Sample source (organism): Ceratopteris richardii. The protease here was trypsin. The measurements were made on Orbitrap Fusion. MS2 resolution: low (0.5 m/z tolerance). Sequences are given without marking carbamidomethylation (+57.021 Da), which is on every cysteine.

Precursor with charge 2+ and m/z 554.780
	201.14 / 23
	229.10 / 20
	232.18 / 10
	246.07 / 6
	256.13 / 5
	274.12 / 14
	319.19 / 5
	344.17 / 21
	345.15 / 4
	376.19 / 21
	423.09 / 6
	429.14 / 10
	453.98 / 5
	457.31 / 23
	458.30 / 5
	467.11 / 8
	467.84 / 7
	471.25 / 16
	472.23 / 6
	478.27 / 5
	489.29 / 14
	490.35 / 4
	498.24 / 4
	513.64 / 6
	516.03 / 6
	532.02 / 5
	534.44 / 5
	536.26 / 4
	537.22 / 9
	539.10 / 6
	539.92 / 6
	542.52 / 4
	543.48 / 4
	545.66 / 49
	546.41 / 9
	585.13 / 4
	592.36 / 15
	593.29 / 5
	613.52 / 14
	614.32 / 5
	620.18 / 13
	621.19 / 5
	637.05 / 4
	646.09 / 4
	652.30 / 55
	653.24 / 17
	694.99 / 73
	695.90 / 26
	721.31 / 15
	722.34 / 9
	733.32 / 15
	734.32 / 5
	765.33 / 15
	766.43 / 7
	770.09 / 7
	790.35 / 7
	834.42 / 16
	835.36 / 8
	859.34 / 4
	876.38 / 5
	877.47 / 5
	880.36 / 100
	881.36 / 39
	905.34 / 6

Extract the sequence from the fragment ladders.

The precursor is at m/z 554.780, its charge is 2+, and its neutral mass is 1107.545 Da.

We read the y series from the C-terminus, starting from water plus a proton (19.018):
y(n) 319.19: +300.17 = possibly H + Y, or N + W (order not shown)
y(n) 376.19: +57.00 = G
y(n) 489.29: +113.10 = L/I
y(n) 652.30: +163.01 = Y
y(n) 765.33: +113.03 = L/I
y(n) 880.36: +115.03 = D
What is left from the last y ion to MH+: 228.19 = possibly D + L/I, or E + V, or M + P, or N + N (order not shown)

Here is the b series, read from the N-terminus and starting from a proton (1.007):
b2 229.10: +228.09 = possibly D + L/I, or E + V, or M + P, or N + N (order not shown)
b3 344.17: +115.07 = D
b4 457.31: +113.14 = L/I
b5 620.18: +162.87 = Y
b6 733.32: +113.14 = L/I
b7 790.35: +57.03 = G
b8 905.34: +114.99 = D
Last b -> MH+ - H2O (whole peptide): 185.20 = possibly A + N, or G + K/Q (order not shown)

The steps fix [228.09 Da]DLYLGD[185.20 Da], where a mass stands for residues that they leave open. L stands for leucine or isoleucine, which have the same mass.

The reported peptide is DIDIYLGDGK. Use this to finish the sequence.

228.09 = DI (calculated 228.111)
185.20 = GK (calculated 185.116)
Its calculated mass is 1107.545 Da, and the precursor gives 1107.545.

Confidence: 0.99
Fragment ions: 319.19 [y3]; 376.19 [y4]; 489.29 [y5]; 652.30 [y6]; 765.33 [y7]; 880.36 [y8]; 229.10 [b2]; 344.17 [b3]; 457.31 [b4]; 620.18 [b5]; 733.32 [b6]; 790.35 [b7]; 905.34 [b8]; 471.25 [y5-H2O]; 201.14 [a2]; 429.14 [a4]; 545.66 [prec-H2O^2+]; 458.30 [b4 13C]; 490.35 [y5 13C]; 621.19 [b5 13C]; 653.24 [y6 13C]; 734.32 [b6 13C]; 766.43 [y7 13C]; 881.36 [y8 13C]